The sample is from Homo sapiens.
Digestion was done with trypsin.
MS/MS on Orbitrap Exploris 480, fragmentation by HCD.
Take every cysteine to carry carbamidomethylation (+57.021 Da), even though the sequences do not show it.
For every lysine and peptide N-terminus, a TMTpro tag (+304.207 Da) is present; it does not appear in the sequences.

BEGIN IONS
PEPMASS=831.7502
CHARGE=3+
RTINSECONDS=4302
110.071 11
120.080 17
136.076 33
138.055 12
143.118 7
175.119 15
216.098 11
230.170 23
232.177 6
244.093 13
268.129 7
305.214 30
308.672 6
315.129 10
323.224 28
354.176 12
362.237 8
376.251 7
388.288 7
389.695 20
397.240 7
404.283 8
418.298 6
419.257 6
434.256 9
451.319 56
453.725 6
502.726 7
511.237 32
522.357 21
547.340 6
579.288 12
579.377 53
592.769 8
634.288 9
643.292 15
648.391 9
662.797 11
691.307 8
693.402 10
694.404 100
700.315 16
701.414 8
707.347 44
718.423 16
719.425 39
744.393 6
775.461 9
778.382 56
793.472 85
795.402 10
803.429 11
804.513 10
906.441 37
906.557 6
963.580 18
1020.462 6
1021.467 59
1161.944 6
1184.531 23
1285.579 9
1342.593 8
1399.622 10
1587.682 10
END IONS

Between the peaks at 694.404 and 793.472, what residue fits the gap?
Gap 99.068: valine (V), residue mass 99.068.

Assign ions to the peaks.
451.32 [y1 +K]; 522.36 [y2 +A]; 579.38 [y3 +G]; 694.40 [y4 +N(+0.98)]; 793.47 [y5 +V]; 397.24 [y5^2]; 906.56 [y6 +I]; 963.58 [y7 +G]; 362.24 [b1 +G]; 419.26 [b2 +G]; 579.29 [b3 +C]; 707.35 [b4 +Q]; 778.38 [b5 +A]; 906.44 [b6 +Q]; 1021.47 [b7 +D]; 1184.53 [b8 +Y]; 1285.58 [b9 +T]; 1342.59 [b10 +G]; 1399.62 [b11 +G]; 1587.68 [b13 +MG]; 216.10 [int(TGG)]; 244.09 [int(QD)]; 315.13 [int(AQD)]; 136.08 [immonium Y]; 305.21 [tag ion]

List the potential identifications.
GGCQAQDYTGGMGIVN(+0.98)GAK
Match probability: 99%

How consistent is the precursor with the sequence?
The theoretical value, m/z 831.7501, yields a relative error of +0.1 ppm.

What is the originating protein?
Adipocyte enhancer-binding protein 1 (AEBP1, Q8IUX7), residues 832 to 850.